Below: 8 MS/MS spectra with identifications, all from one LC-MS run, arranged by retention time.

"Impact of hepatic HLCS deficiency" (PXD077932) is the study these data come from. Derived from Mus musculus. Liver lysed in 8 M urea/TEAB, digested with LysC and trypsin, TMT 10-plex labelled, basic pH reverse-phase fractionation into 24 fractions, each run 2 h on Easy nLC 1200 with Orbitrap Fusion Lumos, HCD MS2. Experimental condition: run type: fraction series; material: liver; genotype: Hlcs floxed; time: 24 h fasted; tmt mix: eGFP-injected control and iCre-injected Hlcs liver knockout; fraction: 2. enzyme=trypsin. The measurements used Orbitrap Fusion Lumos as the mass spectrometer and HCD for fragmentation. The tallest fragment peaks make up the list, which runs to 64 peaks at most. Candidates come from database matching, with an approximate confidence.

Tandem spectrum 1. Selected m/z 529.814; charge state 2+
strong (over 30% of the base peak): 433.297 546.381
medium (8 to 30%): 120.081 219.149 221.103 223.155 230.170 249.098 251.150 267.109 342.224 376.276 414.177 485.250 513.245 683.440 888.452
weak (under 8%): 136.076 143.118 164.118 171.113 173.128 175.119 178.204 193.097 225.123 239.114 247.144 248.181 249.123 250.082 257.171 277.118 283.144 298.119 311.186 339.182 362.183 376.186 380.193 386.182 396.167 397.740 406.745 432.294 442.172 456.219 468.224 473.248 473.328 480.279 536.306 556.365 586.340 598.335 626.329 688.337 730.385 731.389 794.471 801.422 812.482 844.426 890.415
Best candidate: VFEHIGK[TMT6plex] (99%)
PTMs: a TMT 6/10/11-plex tag on K7 | Residues whose order the peaks leave open: none
Fragment annotation: 376.28 is y1; 433.30 is y2; 546.38 is y3; 683.44 is y4; 342.22 is y4(2+); 812.48 is y5; 406.75 is y5(2+); 480.28 is y6(2+); 247.14 is b2; 376.19 is b3; 513.25 is b4; 626.33 is b5; 794.47 is y5-H2O; 397.74 is y5-H2O(2+); 219.15 is a2; 485.25 is a4; 598.34 is a5; 143.12 is int. IG-CO; 171.11 is int. IG; 223.16 is int. HI-CO; 239.11 is int. EH-CO; 249.10 is int. EH-H2O; 249.12 is int. FE-CO; 251.15 is int. HI; 267.11 is int. EH; 277.12 is int. FE; 362.18 is int. EHI-H2O; 380.19 is int. EHI; 396.17 is int. FEH-H2O; 414.18 is int. FEH; 120.08 is immonium F; 230.17 is whole tag

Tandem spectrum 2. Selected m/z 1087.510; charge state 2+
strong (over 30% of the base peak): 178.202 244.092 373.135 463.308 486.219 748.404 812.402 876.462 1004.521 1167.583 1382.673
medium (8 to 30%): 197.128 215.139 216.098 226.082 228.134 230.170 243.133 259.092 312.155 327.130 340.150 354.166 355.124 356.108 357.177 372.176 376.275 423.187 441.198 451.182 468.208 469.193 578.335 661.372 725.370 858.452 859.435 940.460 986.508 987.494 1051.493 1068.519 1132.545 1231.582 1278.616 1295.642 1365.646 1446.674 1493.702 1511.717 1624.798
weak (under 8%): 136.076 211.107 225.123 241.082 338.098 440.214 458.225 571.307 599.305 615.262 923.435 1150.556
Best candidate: INEELESQYQQSM[Oxidation]DSK[TMT6plex] (99%)
PTMs: oxidation on M13 and a TMT 6/10/11-plex tag on K16 | Residues whose order the peaks leave open: I1-N2, S7-Q8
Fragment annotation: 376.28 is y1; 463.31 is y2; 578.34 is y3; 725.37 is y4; 812.40 is y5; 940.46 is y6; 1068.52 is y7; 1231.58 is y8; 1446.67 is y10; 228.13 is b2; 357.18 is b3; 486.22 is b4; 599.31 is b5; 661.37 is y4-CH4SO; 748.40 is y5-CH4SO; 876.46 is y6-CH4SO; 923.44 is y6-NH3; 1004.52 is y7-CH4SO; 1051.49 is y7-NH3; 1167.58 is y8-CH4SO; 1295.64 is y9-CH4SO; 1382.67 is y10-CH4SO; 1511.72 is y11-CH4SO; 1624.80 is y12-CH4SO; 211.11 is b2-NH3; 340.15 is b3-NH3; 468.21 is b4-H2O; 469.19 is b4-NH3; 458.23 is a4; 571.31 is a5; 354.17 is int. EEL-H2O; 355.12 is int. NEE-H2O; 372.18 is int. EEL; 373.14 is int. NEE; 136.08 is immonium Y; 230.17 is whole tag

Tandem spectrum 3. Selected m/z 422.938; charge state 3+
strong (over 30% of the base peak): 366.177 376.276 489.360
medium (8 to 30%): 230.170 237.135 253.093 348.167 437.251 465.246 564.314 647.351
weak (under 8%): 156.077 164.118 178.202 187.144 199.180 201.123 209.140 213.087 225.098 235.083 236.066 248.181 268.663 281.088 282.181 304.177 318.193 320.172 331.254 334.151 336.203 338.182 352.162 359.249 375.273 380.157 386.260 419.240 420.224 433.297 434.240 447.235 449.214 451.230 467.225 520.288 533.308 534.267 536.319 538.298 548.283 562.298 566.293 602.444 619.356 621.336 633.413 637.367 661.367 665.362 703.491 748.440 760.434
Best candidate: LDHVVTIIK[TMT6plex] (99%)
PTMs: a TMT 6/10/11-plex tag on K9 | Organism: Mus musculus | Residues whose order the peaks leave open: L1-H3
Fragment annotation: 376.28 is y1; 489.36 is y2; 602.44 is y3; 703.49 is y4; 366.18 is b3; 465.25 is b4; 564.31 is b5; 665.36 is b6; 359.25 is y1-NH3; 348.17 is b3-H2O; 447.24 is b4-H2O; 647.35 is b6-H2O; 760.43 is b7-H2O; 201.12 is a2; 338.18 is a3; 437.25 is a4; 536.32 is a5; 637.37 is a6; 209.14 is int. HV-CO; 225.10 is int. DH-CO; 237.14 is int. HV; 253.09 is int. DH; 336.20 is int. HVV; 352.16 is int. DHV; 451.23 is int. DHVV; 230.17 is whole tag

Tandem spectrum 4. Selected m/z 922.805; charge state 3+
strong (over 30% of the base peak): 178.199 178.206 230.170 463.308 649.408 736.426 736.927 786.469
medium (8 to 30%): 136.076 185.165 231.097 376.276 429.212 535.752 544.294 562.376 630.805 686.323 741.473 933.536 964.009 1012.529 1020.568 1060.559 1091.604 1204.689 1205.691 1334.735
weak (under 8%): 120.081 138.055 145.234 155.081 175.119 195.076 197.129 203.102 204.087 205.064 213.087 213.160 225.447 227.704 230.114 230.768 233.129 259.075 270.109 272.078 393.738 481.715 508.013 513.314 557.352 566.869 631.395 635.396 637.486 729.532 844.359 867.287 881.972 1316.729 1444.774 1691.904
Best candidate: [TMT6plex]-TEMGPPYATQQELASFHSVSK[TMT6plex] (90%)
PTMs: a TMT 6/10/11-plex tag on the N-terminus and a TMT 6/10/11-plex tag on K21 | Organism: Mus musculus | Residues whose order the peaks leave open: T1-E12
Fragment annotation: 376.28 is y1; 463.31 is y2; 562.38 is y3; 649.41 is y4; 786.47 is y5; 393.74 is y5(2+); 933.54 is y6; 1020.57 is y7; 1091.60 is y8; 1204.69 is y9; 631.40 is y4-H2O; 1444.77 is y11-NH3; 429.21 is int. PPYA; 120.08 is immonium F; 136.08 is immonium Y; 230.17 is whole tag; 1205.69 is y9+i

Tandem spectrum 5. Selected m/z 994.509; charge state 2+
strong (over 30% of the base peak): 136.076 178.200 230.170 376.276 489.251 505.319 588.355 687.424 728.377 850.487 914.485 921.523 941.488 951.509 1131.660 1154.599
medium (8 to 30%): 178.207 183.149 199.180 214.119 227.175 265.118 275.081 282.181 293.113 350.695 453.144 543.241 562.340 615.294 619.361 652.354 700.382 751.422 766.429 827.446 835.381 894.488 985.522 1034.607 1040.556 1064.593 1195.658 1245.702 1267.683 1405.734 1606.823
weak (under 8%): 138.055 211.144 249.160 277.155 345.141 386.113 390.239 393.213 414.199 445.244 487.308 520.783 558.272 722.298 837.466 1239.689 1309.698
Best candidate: LLYEC[Carbamidomethyl]NPIAYVM[Oxidation]EK[TMT6plex] (99%)
PTMs: carbamidomethylation on C5, oxidation on M12 and a TMT 6/10/11-plex tag on K14 | Residues whose order the peaks leave open: E4-C5, P7-I8
Fragment annotation: 376.28 is y1; 505.32 is y2; 652.35 is y3; 751.42 is y4; 914.49 is y5; 985.52 is y6; 1195.66 is y8; 1309.70 is y9; 227.18 is b2; 390.24 is b3; 487.31 is y2-H2O; 588.36 is y3-CH4SO; 687.42 is y4-CH4SO; 850.49 is y5-CH4SO; 921.52 is y6-CH4SO; 1034.61 is y7-CH4SO; 1131.66 is y8-CH4SO; 1245.70 is y9-CH4SO; 1405.73 is y10-CH4SO; 199.18 is a2; 282.18 is int. PIA; 445.24 is int. PIAY; 453.14 is int. YEC[Carbamidomethyl]; 136.08 is immonium Y; 230.17 is whole tag

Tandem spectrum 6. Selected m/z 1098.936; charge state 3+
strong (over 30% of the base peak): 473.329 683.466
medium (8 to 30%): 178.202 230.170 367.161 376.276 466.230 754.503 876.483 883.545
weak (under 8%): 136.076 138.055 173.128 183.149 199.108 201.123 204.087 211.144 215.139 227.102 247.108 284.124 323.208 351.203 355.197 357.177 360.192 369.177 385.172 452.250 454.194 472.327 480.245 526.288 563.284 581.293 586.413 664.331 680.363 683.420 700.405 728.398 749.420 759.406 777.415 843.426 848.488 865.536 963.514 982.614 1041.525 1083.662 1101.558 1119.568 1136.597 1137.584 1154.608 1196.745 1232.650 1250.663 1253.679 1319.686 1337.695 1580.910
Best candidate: YTLPPGVDPTLVSSSLSPEGTLTVEAPLPK[TMT6plex] (99%)
PTMs: a TMT 6/10/11-plex tag on K30 | Organism: Mus musculus | Residues whose order the peaks leave open: Y1-V7, P9-T10, S13-S17, P18-T21
Fragment annotation: 376.28 is y1; 473.33 is y2; 586.41 is y3; 683.47 is y4; 754.50 is y5; 883.55 is y6; 982.61 is y7; 1083.66 is y8; 1196.75 is y9; 1580.91 is y13; 728.40 is b7; 843.43 is b8; 1041.53 is b10; 1154.61 is b11; 1253.68 is b12; 865.54 is y6-H2O; 247.11 is b2-H2O; 360.19 is b3-H2O; 1136.60 is b11-H2O; 700.41 is a7; 173.13 is int. SL-CO; 183.15 is int. LP-CO; 199.11 is int. PT; 201.12 is int. SL; 211.14 is int. LP; 215.14 is int. TL; 227.10 is int. PE; 284.12 is int. PEG; 351.20 is int. PPGV; 369.18 is int. PGVD; 385.17 is int. PEGT; 466.23 is int. PPGVD; 563.28 is int. PPGVDP; 136.08 is immonium Y; 230.17 is whole tag

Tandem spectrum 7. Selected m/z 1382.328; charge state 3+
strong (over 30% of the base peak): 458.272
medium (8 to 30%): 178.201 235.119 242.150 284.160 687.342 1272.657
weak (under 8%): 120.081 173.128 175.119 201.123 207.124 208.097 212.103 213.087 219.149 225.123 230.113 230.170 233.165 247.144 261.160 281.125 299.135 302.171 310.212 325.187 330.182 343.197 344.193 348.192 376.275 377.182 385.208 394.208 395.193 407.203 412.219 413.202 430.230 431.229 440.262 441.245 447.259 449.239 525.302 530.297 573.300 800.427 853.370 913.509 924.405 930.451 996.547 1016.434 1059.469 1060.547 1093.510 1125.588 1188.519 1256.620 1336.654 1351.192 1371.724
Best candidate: IQTSLFVYSIEDSSPHATPEEYSQVFEM[Oxidation]LLGGDPSVR (90%)
PTMs: oxidation on M28 | Organism: Mus musculus | Residues whose order the peaks leave open: I1-Q2, L5-V25, F26-E27, P34-V36
Fragment annotation: 175.12 is y1; 458.27 is y4; 573.30 is y5; 687.34 is y7; 800.43 is y8; 913.51 is y9; 1060.55 is y10; 1336.65 is y12; 242.15 is b2; 343.20 is b3; 430.23 is b4; 344.19 is y3-NH3; 440.26 is y4-H2O; 441.25 is y4-NH3; 996.55 is y10-CH4SO; 1125.59 is y11-CH4SO; 1272.66 is y12-CH4SO; 1371.72 is y13-CH4SO; 225.12 is b2-NH3; 325.19 is b3-H2O; 412.22 is b4-H2O; 413.20 is b4-NH3; 525.30 is b5-H2O; 1093.51 is b20-NH3(2+); 173.13 is int. SL-CO; 201.12 is int. SL; 207.12 is int. PH-CO; 212.10 is int. QT-H2O; 213.09 is int. DP; 219.15 is int. FV-CO; 230.11 is int. QT; 233.17 is int. LF-CO; 235.12 is int. PH; 247.14 is int. FV; 261.16 is int. LF; 284.16 is int. PSV; 302.17 is int. TSL; 330.18 is int. SLF-H2O; 348.19 is int. SLF; 407.20 is int. PHAT; 431.23 is int. M[Oxidation]LLG; 447.26 is int. SLFV; 449.24 is int. TSLF; 120.08 is immonium F

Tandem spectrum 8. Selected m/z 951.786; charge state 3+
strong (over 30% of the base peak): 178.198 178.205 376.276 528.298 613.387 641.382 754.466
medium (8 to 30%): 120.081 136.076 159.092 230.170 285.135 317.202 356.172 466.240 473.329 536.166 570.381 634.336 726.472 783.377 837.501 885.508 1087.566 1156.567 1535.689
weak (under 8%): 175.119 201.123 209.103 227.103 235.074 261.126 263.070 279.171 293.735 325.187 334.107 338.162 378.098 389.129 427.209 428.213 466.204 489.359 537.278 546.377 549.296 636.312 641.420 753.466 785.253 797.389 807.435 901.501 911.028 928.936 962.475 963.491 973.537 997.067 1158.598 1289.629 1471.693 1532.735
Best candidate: [TMT6plex]-SPNIIMSDADM[Oxidation]DWAVEQAHFALF (90%); alternatively [TMT6plex]-SPNIIM[Oxidation]SDADMDWAVEQAHFALF (10%)
PTMs: a TMT 6/10/11-plex tag on the N-terminus and oxidation on M11 | Organism: Mus musculus | Residues whose order the peaks leave open: P2-N3, S7-D8, D10-D12, W13-V15, E16-A18, H19-A21, L22-F23
Fragment annotation (best match): 279.17 is y2; 634.34 is y5; 962.48 is y8; 317.20 is b1; 528.30 is b3; 641.38 is b4; 754.47 is b5; 885.51 is b6; 1087.57 is b8; 1158.60 is b9; 1535.69 is b12; 1471.69 is b12-CH4SO; 613.39 is a4; 726.47 is a5; 325.19 is int. PNI; 334.11 is int. MSD; 356.17 is int. AHF; 378.10 is int. DM[Oxidation]D; 389.13 is int. SDAD; 427.21 is int. AHFA; 428.21 is int. AVEQ; 466.20 is int. EQAH; 120.08 is immonium F; 159.09 is immonium W; 230.17 is whole tag